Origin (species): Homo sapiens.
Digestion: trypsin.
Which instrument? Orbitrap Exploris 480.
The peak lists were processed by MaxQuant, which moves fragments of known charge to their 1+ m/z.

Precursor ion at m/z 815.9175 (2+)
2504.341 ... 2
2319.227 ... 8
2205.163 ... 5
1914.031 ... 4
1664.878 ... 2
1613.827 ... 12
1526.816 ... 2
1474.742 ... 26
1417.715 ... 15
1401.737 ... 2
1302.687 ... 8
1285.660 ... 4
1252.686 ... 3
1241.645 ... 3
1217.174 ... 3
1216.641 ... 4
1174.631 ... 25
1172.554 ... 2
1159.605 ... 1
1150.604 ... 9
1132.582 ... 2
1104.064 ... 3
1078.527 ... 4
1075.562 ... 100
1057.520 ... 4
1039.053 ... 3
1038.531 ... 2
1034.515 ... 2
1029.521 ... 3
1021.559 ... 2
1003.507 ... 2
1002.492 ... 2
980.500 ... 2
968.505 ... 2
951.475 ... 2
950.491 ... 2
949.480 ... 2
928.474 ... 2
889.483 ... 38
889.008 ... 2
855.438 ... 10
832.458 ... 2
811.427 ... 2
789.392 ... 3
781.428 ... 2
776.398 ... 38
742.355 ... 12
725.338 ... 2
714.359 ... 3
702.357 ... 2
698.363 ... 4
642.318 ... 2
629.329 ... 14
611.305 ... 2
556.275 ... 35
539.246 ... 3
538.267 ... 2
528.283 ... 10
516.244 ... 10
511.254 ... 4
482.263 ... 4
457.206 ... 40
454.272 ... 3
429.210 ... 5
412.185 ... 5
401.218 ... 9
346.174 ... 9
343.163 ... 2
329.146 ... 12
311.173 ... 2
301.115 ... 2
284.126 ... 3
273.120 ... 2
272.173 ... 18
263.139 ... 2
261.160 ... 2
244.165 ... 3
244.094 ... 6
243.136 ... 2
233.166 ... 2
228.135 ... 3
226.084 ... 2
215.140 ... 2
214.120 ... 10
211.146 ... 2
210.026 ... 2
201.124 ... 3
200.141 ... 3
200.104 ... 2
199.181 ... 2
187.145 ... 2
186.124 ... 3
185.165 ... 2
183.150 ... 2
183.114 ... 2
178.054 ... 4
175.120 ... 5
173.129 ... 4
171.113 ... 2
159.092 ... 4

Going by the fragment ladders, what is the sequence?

Precursor m/z 815.9175 at 2+ works out to 1629.820 Da neutral mass.

Start at 19.018 (water plus a proton) and follow the y series from the C-terminus:
y1 175.120: +156.102 = R
y2 272.173: +97.053 = P
y3 401.218: +129.045 = E
y4 516.244: +115.026 = D
y5 629.329: +113.085 = L/I
y6 776.398: +147.069 = F
y7 889.483: +113.085 = L/I
y8 1075.562: +186.079 = W
y9 1174.631: +99.069 = V
y10 1302.687: +128.056 = Q
y11 1417.715: +115.028 = D
y12 1474.742: +57.027 = G
From the end of the y ladder to the whole peptide (MH+): 156.09 = V with the terminal +57.02

b series | from N-terminus | start H+ (1.007):
b2 214.120: +213.113 = a gap (could be G + R, or N + V, in either order)
b3 329.146: +115.026 = D
b4 457.206: +128.060 = Q
b5 556.275: +99.069 = V
b6 742.355: +186.080 = W
b7 855.438: +113.083 = L/I

Match = (cam)-VGDQVWLFIDEPR, mass (calc.) = 1629.815 Da. Note that the steps do not separate L from I.

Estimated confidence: 0.90
Annotated peaks:
mz,ion
175.120,y1
272.173,y2
401.218,y3
516.244,y4
629.329,y5
776.398,y6
889.483,y7
1075.562,y8
1174.631,y9
1302.687,y10
1417.715,y11
1474.742,y12
214.120,b2
329.146,b3
457.206,b4
556.275,b5
742.355,b6
855.438,b7
1285.660,y10-NH3
538.267,b5-H2O
539.246,b5-NH3
186.124,a2
429.210,a4
528.283,a5
714.359,a6
200.141,internal QV-CO
228.135,internal QV
233.166,internal LF-CO
244.094,internal DQ
261.160,internal LF
301.115,internal GDQ
343.163,internal DQV
159.092,imm. W